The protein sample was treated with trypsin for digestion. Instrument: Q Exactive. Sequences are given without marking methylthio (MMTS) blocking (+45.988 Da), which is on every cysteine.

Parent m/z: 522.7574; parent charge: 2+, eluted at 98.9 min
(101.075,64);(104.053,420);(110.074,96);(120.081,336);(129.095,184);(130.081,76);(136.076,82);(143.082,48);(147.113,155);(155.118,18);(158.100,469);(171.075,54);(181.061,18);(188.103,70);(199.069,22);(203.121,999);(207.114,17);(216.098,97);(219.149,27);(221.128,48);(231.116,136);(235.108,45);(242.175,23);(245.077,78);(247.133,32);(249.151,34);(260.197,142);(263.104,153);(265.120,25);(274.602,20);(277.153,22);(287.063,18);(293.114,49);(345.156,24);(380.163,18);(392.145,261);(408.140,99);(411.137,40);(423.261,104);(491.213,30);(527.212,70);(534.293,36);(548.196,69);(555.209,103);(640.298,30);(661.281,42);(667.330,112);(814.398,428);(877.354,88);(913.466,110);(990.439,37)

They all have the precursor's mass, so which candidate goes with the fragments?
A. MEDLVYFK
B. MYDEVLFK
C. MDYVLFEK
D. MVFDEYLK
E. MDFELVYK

D; MVFDEYLK.

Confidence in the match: 0.99
Ions assigned: M immonium at 104.053 | F immonium at 120.081 | Y immonium at 136.076 | y1 at 147.113 | a2 at 203.121 | b2 at 231.116 | internal FD-CO at 235.108 | internal DE at 245.077 | y2 at 260.197 | internal FD at 263.104 | internal EY-CO at 265.120 | internal YL at 277.153 | internal EY at 293.114 | internal FDE at 392.145 | internal DEY at 408.140 | y3 at 423.261 | internal VFDE at 491.213 | y4-H2O at 534.293 | internal FDEY at 555.209 | y5 at 667.330 | y6 at 814.398 | y7 at 913.466
Probable second peptide in the scan: NTFSQLSELHCDK, charge 3, m/z 523.23; its peaks: b2 at 216.098 | y3 at 411.137 | y4 at 548.196 | y5 at 661.281 | y7 at 877.354 | y8 at 990.439